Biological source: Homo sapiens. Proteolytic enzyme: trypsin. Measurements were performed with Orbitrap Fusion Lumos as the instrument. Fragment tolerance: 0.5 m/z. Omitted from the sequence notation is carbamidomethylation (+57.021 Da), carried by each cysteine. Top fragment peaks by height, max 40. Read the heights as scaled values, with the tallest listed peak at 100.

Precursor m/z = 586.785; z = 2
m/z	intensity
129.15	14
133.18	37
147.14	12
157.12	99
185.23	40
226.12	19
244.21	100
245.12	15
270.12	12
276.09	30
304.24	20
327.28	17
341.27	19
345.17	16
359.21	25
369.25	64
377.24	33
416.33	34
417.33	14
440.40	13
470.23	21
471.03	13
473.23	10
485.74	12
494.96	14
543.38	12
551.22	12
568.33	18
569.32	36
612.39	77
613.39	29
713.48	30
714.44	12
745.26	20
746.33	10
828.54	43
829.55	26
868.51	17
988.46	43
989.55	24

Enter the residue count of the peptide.
11 residues long.

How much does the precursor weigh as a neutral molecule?
Applying (m/z − 1.00728) × 2 yields 1171.555 Da.

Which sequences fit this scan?
ALCDTPGVDPK 0.99

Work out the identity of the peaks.
y1: 147.14
y2: 244.21
y3: 359.21
y6: 612.39
y7: 713.48
y8: 828.54
y9: 988.46
y9++: 494.96
y10++: 551.22
b2: 185.23
b3: 345.17
y1-H2O: 129.15
y2-H2O: 226.12
y3-H2O: 341.27
y4-H2O: 440.40
y9-H2O++: 485.74
b3-H2O: 327.28
a2: 157.12
y6 isotope: 613.39
y7 isotope: 714.44
y8 isotope: 829.55
y9 isotope: 989.55

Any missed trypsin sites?
No site was missed.

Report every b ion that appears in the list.
b2 and b3.

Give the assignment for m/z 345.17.
The ion b3 gives the peak at m/z 345.17; it corresponds to the first 3 residues (ALC), charge 1+.

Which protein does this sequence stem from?
Breast cancer type 2 susceptibility protein (BRCA2, P51587), residues 2603 to 2613.